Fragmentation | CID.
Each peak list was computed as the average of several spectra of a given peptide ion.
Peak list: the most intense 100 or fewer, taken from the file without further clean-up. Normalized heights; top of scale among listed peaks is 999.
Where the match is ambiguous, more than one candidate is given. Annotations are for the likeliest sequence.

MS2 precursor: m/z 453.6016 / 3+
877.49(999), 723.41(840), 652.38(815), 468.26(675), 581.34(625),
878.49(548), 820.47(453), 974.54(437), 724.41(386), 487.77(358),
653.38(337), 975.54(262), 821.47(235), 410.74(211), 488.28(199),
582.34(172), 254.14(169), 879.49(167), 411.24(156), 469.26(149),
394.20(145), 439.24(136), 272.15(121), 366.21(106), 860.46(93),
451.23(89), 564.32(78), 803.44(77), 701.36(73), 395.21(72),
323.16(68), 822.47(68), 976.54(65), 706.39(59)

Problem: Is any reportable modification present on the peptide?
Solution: Negative.

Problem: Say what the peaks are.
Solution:
y9+: 877.49
y7+: 723.41
y6+: 652.38
y4+: 468.26
y5+: 581.34
y9+ M+1: 878.49
y8+: 820.47
y10+: 974.54
y7+ M+1: 724.41
y10++: 487.77
y6+ M+1: 653.38
y10+ M+1: 975.54
y8+ M+1: 821.47
y8++: 410.74
y10++ M+1: 488.28
y5+ M+1: 582.34
b3-H2O+: 254.14
y9+ M+2: 879.49
y8++ M+1: 411.24
y4+ M+1: 469.26
int PGPAA: 394.20
y9++: 439.24
b3+: 272.15
y9-NH3+: 860.46
y4-NH3+: 451.23
y5-NH3+: 564.32
y8-NH3+: 803.44
int PGPAA M+1: 395.21
int PGPA: 323.16
y8+ M+2: 822.47
y10+ M+2: 976.54
y7-NH3+: 706.39

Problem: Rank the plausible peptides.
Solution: LASLPGPAAIGHVR (confidence 99%)

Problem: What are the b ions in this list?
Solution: b3.

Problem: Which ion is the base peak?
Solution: You are looking at y9+ at m/z 877.49, which corresponds to the last 9 residues (GPAAIGHVR), charge 1+.

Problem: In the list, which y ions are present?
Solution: y4, y5, y6, y7, y8, y9 and y10.